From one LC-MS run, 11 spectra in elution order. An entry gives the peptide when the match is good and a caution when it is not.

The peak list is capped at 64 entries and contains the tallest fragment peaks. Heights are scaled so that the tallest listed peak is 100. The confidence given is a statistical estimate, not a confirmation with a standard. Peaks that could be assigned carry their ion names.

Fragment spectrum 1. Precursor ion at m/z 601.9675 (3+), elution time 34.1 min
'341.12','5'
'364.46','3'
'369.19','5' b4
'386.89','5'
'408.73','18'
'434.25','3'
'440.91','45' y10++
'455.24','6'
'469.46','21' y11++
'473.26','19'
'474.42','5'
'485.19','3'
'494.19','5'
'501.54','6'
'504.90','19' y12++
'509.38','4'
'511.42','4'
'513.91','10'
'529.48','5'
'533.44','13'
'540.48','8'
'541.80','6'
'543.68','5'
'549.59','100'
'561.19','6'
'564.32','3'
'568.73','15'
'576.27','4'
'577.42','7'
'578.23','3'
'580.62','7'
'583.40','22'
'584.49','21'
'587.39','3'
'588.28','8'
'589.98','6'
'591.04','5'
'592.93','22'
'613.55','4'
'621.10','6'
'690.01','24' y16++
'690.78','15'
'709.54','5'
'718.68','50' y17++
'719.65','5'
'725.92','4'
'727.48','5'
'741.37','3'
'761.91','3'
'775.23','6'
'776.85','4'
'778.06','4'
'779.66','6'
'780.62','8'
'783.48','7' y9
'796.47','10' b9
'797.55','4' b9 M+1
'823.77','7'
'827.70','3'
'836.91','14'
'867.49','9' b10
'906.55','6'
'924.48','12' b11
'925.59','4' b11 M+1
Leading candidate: TGPP[Oxidation]GP[Oxidation]SGIAGPP[Oxidation]GPP[Oxidation]GAAGK
Reliability: toss-up

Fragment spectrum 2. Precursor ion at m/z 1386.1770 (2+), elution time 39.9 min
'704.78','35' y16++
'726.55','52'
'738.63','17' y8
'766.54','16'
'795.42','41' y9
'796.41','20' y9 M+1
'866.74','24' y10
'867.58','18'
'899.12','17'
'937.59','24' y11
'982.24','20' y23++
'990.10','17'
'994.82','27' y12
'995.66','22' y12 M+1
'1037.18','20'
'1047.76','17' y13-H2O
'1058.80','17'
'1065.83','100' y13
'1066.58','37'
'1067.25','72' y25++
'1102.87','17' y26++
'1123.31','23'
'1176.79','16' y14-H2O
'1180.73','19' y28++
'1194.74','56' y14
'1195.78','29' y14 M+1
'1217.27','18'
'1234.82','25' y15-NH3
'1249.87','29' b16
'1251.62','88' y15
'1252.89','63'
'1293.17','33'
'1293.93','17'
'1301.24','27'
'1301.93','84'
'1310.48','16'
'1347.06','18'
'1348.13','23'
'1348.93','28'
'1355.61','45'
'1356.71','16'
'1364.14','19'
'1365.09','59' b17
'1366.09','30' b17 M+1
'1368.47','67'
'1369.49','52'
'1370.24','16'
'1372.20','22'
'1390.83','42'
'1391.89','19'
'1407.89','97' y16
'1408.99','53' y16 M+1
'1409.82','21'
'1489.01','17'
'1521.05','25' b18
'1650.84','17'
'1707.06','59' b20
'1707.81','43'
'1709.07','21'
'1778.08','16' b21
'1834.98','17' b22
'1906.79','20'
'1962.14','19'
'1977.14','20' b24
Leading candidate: GIP[Oxidation]GAVGAP[Oxidation]GPAGASGDRGEAGAAGPSGPAGPR
Reliability: long shot

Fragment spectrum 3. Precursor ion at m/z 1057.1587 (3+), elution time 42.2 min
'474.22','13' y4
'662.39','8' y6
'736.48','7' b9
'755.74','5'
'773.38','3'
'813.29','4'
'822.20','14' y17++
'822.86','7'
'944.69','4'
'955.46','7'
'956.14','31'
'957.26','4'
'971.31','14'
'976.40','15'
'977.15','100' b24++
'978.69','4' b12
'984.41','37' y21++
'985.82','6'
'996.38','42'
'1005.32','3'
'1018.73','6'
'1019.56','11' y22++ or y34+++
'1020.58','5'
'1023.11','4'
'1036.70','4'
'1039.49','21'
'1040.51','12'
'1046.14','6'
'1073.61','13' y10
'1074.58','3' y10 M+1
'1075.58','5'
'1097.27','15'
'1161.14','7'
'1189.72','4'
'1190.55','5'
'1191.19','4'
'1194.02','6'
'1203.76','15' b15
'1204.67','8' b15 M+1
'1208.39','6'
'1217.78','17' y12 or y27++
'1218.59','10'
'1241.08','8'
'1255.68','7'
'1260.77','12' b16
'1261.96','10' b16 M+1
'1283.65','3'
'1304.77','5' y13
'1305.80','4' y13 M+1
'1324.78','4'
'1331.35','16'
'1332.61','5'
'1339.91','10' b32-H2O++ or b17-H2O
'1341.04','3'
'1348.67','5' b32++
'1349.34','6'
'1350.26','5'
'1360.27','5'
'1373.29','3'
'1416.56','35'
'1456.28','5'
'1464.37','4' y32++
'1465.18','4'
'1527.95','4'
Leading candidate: GGAGPP[Oxidation]GPEGGKGPAGPP[Oxidation]GPP[Oxidation]GASGSP[Oxidation]GLQGMP[Oxidation]GER
Reliability: toss-up

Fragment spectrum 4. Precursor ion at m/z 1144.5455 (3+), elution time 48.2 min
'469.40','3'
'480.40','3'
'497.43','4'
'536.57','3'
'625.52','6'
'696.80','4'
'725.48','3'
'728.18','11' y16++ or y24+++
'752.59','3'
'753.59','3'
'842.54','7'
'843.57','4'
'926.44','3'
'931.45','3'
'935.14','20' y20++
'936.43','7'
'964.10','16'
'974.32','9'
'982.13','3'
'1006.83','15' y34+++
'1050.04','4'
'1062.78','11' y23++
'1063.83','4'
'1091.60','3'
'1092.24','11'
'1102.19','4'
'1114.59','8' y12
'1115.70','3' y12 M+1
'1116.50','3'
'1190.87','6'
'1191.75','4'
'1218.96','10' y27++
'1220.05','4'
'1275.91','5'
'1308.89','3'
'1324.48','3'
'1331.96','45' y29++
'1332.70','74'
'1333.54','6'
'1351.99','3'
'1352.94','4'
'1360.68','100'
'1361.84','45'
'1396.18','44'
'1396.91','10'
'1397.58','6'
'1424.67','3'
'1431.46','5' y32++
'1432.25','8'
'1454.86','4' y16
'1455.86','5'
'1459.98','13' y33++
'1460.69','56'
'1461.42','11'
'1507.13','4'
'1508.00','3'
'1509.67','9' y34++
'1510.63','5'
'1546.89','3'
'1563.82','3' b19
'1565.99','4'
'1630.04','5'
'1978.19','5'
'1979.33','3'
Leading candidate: GNDGAVGAAGP[Oxidation]P[Oxidation]GPTGPTGPP[Oxidation]GFP[Oxidation]GAVGAKGEAGP[Oxidation]QGAR
Reliability: long shot
Alternative assignments: GNDGAVGAAGPP[Oxidation]GP[Oxidation]TGPTGPP[Oxidation]GFP[Oxidation]GAVGAKGEAGP[Oxidation]QGAR (long shot)

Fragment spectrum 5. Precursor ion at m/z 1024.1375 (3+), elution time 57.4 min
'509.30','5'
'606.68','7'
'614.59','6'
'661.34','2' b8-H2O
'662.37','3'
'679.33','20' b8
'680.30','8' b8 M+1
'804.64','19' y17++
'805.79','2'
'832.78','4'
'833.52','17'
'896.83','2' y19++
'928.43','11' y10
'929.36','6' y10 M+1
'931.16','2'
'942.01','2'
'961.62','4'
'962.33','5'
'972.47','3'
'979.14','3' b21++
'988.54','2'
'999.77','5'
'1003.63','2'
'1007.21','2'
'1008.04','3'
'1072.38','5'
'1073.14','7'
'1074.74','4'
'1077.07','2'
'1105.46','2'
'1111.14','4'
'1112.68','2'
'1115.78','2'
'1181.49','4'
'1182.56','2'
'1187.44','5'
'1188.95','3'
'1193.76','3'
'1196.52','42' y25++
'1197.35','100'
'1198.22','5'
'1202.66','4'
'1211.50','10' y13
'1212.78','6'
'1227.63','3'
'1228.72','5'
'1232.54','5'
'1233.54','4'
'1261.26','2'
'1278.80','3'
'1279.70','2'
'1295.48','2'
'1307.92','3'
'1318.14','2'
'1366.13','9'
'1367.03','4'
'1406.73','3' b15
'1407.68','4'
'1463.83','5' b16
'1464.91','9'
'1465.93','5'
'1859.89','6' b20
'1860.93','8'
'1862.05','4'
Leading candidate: GLP[Oxidation]GPP[Oxidation]GAP[Oxidation]GPQGFQGPP[Oxidation]GEPGEP[Oxidation]GGSGPMGPR
Reliability: long shot

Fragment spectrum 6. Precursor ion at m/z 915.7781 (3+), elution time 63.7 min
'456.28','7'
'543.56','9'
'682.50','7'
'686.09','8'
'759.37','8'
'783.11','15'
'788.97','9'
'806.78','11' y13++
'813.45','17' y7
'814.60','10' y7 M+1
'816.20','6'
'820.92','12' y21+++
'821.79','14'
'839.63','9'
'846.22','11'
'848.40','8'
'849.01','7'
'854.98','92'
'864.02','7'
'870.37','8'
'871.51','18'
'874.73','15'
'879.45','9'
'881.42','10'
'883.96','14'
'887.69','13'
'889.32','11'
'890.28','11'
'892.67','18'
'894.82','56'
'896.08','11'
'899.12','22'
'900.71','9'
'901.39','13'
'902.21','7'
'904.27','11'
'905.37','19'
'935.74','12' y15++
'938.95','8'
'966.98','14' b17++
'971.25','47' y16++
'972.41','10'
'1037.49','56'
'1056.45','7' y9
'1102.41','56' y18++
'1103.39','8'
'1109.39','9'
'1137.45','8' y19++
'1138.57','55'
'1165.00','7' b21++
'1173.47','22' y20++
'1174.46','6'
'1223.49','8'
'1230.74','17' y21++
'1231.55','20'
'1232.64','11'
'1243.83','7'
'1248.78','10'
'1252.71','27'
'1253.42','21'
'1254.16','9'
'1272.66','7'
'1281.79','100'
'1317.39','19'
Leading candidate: AITDAAMMAEELKK[Carbamidomethyl]EQDTSAHLER
Reliability: long shot
Alternative assignments: AITDAAMMAEELK[Carbamidomethyl]KEQDTSAHLER (long shot); AITDAAMMAEELKKE[Carbamidomethyl]QDTSAHLER (long shot)

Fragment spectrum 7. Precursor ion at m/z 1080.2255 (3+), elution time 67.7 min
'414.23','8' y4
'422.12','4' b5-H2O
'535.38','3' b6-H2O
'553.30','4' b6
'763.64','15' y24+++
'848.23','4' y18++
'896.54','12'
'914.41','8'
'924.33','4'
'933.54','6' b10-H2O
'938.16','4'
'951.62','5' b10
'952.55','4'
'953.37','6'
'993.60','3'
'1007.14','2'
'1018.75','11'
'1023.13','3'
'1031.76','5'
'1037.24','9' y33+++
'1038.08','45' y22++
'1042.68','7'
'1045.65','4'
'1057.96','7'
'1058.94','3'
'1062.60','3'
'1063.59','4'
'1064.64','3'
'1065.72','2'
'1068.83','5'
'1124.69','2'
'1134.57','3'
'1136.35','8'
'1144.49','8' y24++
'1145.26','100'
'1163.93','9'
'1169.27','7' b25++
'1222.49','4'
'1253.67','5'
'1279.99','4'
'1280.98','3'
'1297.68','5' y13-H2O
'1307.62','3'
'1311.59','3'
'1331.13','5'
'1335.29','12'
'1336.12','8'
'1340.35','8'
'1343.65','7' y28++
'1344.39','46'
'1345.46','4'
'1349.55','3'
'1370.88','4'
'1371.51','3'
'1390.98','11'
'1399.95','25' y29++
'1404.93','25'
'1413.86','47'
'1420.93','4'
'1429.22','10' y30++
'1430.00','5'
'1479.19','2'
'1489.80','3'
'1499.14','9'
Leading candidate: EGPVGLP[Oxidation]GIDGRP[Oxidation]GPIGPAGPRGEAGNIGFP[Oxidation]GPK
Reliability: long shot

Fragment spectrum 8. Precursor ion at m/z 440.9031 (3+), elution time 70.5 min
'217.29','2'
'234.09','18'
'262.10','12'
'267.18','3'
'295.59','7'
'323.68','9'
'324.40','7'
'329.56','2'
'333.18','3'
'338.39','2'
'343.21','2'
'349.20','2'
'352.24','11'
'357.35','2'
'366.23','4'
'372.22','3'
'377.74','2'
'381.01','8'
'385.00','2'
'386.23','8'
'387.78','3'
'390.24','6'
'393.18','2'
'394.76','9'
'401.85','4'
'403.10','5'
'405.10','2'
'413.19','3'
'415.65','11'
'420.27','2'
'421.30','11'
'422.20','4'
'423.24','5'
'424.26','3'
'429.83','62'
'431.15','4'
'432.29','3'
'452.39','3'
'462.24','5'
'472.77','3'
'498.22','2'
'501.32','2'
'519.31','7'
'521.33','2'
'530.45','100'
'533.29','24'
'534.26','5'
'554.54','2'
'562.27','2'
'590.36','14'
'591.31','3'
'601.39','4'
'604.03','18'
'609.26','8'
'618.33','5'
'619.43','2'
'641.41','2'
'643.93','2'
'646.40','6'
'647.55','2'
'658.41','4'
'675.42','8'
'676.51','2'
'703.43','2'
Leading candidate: no peptide assigned

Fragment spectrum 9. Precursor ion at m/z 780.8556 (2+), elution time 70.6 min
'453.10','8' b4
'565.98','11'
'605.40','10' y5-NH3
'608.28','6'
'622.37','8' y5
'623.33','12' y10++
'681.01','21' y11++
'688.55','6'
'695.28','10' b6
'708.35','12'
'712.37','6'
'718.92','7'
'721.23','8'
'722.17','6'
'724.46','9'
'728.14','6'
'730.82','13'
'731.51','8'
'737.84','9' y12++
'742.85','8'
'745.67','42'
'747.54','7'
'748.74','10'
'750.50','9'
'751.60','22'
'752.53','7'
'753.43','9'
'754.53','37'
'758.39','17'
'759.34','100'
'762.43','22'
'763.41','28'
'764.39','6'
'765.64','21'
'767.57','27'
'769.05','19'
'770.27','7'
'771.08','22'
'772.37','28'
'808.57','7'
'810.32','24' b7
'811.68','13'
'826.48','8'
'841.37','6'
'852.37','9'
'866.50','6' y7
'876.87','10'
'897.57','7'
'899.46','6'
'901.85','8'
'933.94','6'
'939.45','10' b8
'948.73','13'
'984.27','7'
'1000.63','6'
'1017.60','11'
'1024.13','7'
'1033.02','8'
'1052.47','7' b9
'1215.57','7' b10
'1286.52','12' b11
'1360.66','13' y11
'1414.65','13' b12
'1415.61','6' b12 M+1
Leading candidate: SIDDLEDELYAQK, carrying a sodium ion in place of a proton (+21.982 Da) at an undetermined site
Reliability: very likely

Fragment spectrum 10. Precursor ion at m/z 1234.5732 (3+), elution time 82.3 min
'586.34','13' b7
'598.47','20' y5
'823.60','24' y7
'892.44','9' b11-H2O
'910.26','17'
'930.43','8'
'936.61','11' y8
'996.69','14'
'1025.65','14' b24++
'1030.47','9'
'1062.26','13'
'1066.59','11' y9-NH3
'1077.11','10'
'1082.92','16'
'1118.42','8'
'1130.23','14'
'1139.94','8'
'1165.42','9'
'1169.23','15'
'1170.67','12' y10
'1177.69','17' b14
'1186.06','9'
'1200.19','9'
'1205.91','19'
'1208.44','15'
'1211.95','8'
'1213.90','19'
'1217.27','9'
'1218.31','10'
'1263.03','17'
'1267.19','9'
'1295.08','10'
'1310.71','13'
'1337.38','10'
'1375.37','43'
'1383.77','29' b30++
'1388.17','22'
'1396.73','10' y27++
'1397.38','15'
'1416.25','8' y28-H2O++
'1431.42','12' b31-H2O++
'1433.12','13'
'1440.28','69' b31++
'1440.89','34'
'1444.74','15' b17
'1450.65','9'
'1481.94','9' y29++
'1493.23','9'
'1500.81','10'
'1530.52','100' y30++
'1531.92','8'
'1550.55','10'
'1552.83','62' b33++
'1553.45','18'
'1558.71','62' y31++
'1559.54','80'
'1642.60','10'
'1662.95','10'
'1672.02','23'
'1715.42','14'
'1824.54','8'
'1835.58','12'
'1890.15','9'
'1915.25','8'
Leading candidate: TGDSGPAGPP[Oxidation]GPP[Oxidation]GP[Oxidation]PGP[Oxidation]PGPPSGGYDFSFLPQPPQEK
Reliability: long shot
Alternative assignments: TGDSGPAGPP[Oxidation]GP[Oxidation]PGPP[Oxidation]GP[Oxidation]PGPPSGGYDFSFLPQPPQEK (long shot); TGDSGPAGPP[Oxidation]GP[Oxidation]PGP[Oxidation]PGPP[Oxidation]GPPSGGYDFSFLPQPPQEK (long shot)

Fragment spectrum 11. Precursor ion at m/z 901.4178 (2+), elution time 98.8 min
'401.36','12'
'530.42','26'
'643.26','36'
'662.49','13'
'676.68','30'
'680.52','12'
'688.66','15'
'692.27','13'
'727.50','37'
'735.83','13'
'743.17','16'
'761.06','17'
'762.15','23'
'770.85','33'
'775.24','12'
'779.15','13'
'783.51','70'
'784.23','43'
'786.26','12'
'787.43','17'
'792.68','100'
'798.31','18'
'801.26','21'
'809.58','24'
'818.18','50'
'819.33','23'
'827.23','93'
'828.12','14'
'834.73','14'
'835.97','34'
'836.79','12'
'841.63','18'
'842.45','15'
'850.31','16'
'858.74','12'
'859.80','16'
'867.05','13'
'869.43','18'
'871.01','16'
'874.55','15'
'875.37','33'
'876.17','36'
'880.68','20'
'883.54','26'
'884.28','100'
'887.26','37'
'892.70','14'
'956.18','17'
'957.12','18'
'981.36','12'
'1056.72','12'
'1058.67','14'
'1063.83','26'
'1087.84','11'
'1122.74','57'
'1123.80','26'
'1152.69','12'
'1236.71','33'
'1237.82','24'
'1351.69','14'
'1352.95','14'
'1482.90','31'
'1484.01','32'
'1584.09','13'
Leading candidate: unknown

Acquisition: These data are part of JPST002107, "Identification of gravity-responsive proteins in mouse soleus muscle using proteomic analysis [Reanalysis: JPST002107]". The sample was prepared from Mus musculus. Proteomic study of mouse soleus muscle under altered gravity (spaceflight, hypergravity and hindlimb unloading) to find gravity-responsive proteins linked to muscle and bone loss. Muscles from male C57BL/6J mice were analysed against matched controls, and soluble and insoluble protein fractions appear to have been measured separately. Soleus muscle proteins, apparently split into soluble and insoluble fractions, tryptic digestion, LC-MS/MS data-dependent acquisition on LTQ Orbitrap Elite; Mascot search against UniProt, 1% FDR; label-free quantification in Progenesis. Experimental condition: strain: C57BL/6J; material: soleus muscle; treatment: hypergravity. Digestion was done with trypsin. Instrument | LTQ Orbitrap Elite. Low-resolution MS/MS; allow 0.5 m/z on fragment masses.